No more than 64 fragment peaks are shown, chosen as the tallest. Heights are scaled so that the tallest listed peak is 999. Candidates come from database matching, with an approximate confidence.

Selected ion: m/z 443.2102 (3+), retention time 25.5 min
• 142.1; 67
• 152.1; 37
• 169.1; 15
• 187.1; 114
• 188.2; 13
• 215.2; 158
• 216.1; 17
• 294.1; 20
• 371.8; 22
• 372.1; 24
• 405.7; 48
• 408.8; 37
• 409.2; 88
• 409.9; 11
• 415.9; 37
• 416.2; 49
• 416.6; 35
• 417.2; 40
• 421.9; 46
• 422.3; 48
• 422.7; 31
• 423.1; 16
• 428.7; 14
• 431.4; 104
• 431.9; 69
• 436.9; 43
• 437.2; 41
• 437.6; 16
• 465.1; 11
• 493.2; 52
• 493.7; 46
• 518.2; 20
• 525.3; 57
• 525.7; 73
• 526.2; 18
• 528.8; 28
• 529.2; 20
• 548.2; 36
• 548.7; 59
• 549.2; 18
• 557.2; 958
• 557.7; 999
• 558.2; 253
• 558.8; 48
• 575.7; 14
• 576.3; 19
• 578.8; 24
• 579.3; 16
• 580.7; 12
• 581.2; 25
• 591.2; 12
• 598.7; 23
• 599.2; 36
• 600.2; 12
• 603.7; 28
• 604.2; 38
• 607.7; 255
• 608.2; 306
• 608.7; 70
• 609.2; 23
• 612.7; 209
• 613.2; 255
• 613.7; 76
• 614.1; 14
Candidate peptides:
  LTGAVM(+15.99)HHGNM(+15.99)K 0.95
Elemental formula: C54H90N18O17S2; Theoretical neutral mass: 1326.6173 Da; Precursor error: -6.4 ppm; Explained intensity: 30%; Cleavages seen: 3 of 11; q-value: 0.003; Stretches of unproven order: A4-K12
Annotation: a2 187.1; b2 215.2; y9^2+ 528.8; y10^2+ 557.7; y11^2+ 608.2

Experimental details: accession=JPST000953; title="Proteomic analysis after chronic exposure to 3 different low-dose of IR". The study examines how chronic exposure to low-dose ionizing radiation changes the whole-body proteome of medaka fish. Fish were exposed for 190 days to one of three dose rates (2.25, 21.01 or 204.3 mGy/day), and whole-body proteomes were analysed. Proteolysis: trypsin. MS2 resolution: low (0.5 m/z tolerance).